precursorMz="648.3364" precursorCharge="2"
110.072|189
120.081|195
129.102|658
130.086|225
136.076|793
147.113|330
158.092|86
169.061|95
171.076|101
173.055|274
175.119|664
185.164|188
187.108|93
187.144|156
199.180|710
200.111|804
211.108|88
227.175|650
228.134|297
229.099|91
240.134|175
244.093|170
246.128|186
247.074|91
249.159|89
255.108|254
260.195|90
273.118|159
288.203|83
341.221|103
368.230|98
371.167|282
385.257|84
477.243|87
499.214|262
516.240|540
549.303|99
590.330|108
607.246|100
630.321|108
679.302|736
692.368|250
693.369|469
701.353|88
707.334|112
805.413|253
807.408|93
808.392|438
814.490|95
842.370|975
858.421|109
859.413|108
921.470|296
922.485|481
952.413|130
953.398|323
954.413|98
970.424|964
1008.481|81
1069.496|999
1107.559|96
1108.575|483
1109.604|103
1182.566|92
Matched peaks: 516.240 y4, 679.302 y5 +Y, 842.370 y6 +Y, 970.424 y7 +Q, 1069.496 y8 +V, 1182.566 y9 +L, 227.175 b2 +IL, 273.118 y2-NH3, 499.214 y4-NH3, 952.413 y7-H2O, 953.398 y7-NH3, 199.180 a2, 228.134 int(VQ), 136.076 imm. Y
Candidate sequences:
  ILVQYYPERD | secure, 99%
Modified residues: none
Calculated mass: 1294.6558 Da
Precursor mass error: +1.9 ppm
Explained intensity: 43%
Bonds covered: 6 of 9
From protein: Inositol-1-monophosphatase (LOC409693, A0A7M7R5M5)
Organism: Apis mellifera
Measured neutral mass: 1294.658 Da
Order taken from the database: P7-D10

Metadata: Sample origin: Apis mellifera. Digest: trypsin. The measurements were made on Q Exactive.